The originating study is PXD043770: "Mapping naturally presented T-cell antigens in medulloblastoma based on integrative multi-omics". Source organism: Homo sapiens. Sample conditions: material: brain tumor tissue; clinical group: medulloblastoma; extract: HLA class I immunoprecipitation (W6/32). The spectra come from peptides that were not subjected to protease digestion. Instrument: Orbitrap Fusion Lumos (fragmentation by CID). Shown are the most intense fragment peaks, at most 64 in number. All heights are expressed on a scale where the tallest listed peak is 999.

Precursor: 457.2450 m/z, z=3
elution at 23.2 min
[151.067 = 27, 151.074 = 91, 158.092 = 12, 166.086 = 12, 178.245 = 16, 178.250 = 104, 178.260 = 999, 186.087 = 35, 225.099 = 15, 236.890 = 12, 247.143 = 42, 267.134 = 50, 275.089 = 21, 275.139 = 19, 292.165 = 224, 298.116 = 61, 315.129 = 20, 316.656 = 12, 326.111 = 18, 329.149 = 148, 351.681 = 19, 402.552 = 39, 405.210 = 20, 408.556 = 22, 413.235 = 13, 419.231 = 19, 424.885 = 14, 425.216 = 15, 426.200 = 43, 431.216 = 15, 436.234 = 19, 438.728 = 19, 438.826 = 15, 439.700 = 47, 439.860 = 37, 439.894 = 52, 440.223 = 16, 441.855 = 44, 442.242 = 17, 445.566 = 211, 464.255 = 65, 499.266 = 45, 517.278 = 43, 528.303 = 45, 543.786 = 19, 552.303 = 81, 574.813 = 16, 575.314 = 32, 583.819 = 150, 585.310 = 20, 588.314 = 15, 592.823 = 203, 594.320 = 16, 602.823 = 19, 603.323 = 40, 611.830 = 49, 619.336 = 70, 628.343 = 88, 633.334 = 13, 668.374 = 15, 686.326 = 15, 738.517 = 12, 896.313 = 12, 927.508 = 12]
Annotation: 158.092 a2, 166.086 y1, 186.087 b2, 267.134 y2, 315.129 b3, 351.681 y6²⁺, 419.231 y11³⁺, 425.216 b4-H2O, 426.200 b4-NH3, 464.255 y8²⁺, 499.266 y4-H2O, 517.278 y4, 528.303 y9²⁺, 543.786 b10-NH3²⁺, 552.303 b10²⁺, 583.819 y10-H2O²⁺, 588.314 y5, 592.823 y10²⁺, 602.823 b11²⁺, 619.336 y11-H2O²⁺, 628.343 y11²⁺, 668.374 b6, 927.508 y8
Likeliest peptide: NAEKPKNAIHTF
P(correct): 99%
Calculated mass: 1368.7150 Da; Precursor error: -1.3 ppm; Bonds covered: 9 of 11; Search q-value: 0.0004; Residues the ladder does not order: P5-K6, I9-H10